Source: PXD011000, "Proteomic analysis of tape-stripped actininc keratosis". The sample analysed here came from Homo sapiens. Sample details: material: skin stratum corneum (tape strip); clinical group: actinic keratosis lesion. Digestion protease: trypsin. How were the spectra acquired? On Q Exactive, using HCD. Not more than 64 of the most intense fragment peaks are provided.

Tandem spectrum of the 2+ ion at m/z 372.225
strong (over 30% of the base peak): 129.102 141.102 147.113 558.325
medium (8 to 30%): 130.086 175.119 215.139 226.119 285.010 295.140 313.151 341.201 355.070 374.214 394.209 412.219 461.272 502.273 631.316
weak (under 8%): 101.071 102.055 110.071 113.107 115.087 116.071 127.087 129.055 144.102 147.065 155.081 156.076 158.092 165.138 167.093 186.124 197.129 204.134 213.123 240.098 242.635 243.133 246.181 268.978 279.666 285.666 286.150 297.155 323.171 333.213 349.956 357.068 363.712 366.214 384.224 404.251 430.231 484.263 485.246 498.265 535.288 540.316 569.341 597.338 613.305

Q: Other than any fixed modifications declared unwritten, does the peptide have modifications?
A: Affirmative: carbamidomethylation on the N-terminus.

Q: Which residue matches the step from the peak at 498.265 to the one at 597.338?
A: Spacing 99.073 -> valine (V), residue mass 99.068.

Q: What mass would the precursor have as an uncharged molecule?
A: By the relation M = (m/z − 1.00728) × 2, M is 742.435 Da.

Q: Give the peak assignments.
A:
558.325  y6
129.102  y1-H2O
147.113  y1
130.086  y1-NH3
313.151  internal PGAS
226.119  internal PGA
394.209  b4-NH3
412.219  internal PGASV
461.272  y5
186.124  b1
323.171  b3-NH3
540.316  y6-H2O
333.213  y3
498.265  b5
363.712  p-NH3(2+)
279.666  y6(2+)
246.181  y2
597.338  b6
569.341  a6
404.251  y4

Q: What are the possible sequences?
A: [Carbamidomethyl]-KPGASVK
Certainty: 0.90
Could also be: nothing close

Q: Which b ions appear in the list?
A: b1, b5 and b6.

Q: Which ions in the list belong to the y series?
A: y1, y2, y3, y4, y5 and y6.

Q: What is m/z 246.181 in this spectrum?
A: That's y2 at m/z 246.181, in other words the last 2 residues (VK), charge 1+.

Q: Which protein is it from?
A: Immunoglobulin heavy variable 7-4-1 (IGHV7-4-1, A0A0J9YVY3), residues 32 to 38; the same sequence is also encoded elsewhere (other genes: 6).